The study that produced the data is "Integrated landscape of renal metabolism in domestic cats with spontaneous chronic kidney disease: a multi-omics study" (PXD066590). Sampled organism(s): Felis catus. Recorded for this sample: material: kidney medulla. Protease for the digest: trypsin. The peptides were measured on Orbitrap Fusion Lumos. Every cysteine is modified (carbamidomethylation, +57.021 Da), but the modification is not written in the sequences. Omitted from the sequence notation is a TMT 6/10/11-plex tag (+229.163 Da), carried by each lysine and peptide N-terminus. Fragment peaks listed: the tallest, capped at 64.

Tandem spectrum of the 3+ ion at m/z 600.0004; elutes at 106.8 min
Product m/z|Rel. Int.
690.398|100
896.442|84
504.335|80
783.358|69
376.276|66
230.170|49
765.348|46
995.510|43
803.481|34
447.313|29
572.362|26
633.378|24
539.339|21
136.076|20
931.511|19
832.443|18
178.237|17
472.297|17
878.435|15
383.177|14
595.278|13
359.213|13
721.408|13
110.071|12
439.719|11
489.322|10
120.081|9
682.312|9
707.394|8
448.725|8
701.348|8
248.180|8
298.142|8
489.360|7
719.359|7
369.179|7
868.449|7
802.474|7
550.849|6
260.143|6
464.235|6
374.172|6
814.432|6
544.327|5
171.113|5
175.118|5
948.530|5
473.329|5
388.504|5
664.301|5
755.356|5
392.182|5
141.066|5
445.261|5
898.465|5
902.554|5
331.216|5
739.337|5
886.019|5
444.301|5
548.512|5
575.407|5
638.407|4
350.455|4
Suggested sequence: M[+15.9949]SMSTLVLGEGAK
How sure: favoured, 80%
Other possibilities: MSM[+15.9949]STLVLGEGAK, outside chance, 20%
Same sequence; the site is what is uncertain.
Organism: Felis catus
Measured neutral mass: 1796.979 Da
Peak assignments (first sequence): 171.11 is int LG, 230.17 is intact tag, 376.28 is y1, 447.31 is y2, 464.24 is b2, 504.34 is y3, 595.28 is b3, 633.38 is y4, 664.30 is b4-H2O, 682.31 is b4, 690.40 is y5, 719.36 is b5-CH4SO, 765.35 is b5-H2O, 783.36 is b5, 803.48 is y6, 832.44 is b6-CH4SO, 868.45 is a6, 878.44 is b6-H2O, 896.44 is b6, 902.55 is y7, 931.51 is b7-CH4SO, 995.51 is b7